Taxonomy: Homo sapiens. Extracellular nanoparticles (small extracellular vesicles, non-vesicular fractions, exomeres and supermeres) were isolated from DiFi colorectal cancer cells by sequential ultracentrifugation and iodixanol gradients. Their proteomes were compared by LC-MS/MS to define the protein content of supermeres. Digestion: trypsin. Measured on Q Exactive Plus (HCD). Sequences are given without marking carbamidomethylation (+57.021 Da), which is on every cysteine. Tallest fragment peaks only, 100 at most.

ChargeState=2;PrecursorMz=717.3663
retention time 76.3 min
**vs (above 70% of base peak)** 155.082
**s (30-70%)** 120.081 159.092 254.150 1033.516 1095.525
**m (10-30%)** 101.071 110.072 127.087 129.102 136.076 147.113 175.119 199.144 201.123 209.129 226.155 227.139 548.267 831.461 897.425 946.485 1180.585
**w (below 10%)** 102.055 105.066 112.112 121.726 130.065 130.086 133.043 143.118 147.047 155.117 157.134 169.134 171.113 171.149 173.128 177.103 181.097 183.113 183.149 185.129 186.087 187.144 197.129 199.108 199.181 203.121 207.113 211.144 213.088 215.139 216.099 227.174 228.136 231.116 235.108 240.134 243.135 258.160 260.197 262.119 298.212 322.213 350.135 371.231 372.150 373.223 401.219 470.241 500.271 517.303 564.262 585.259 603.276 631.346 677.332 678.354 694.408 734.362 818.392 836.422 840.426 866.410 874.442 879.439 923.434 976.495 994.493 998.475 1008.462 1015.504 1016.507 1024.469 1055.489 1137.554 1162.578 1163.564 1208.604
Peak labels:
m/z 101.071: imm. Q
m/z 102.055: imm. E
m/z 120.081: imm. F
m/z 127.087: a2
m/z 129.102: y1-H2O
m/z 130.086: y1-NH3
m/z 147.113: y1
m/z 155.082: b2
m/z 173.128: internal LS-CO
m/z 183.113: internal LS-H2O
m/z 201.123: internal LS
m/z 207.113: internal FS-CO
m/z 215.139: internal EL-CO
m/z 226.155: a3
m/z 235.108: internal FS
m/z 243.135: internal EL
m/z 254.150: b3
m/z 260.197: y2
m/z 350.135: internal FSD
m/z 371.231: y3-H2O
m/z 372.150: internal NQE
m/z 373.223: a4
m/z 401.219: b4
m/z 470.241: b5-H2O
m/z 500.271: y4-NH3
m/z 517.303: y4
m/z 603.276: b6
m/z 631.346: y5
m/z 831.461: y7
m/z 946.485: y8
m/z 1015.504: y9-H2O
m/z 1016.507: y9-H2O M+1
m/z 1033.516: y9
m/z 1162.578: y10-H2O
m/z 1163.564: y10-NH3
m/z 1180.585: y10
Proposed peptides: {"(+26)-AGVFSDLSNQELK": "fairly high"}
Modified residues: an acetaldehyde adduct on the N-terminus; Mass error: -1.2 ppm; Organism: Homo sapiens; Measured neutral mass: 1432.718 Da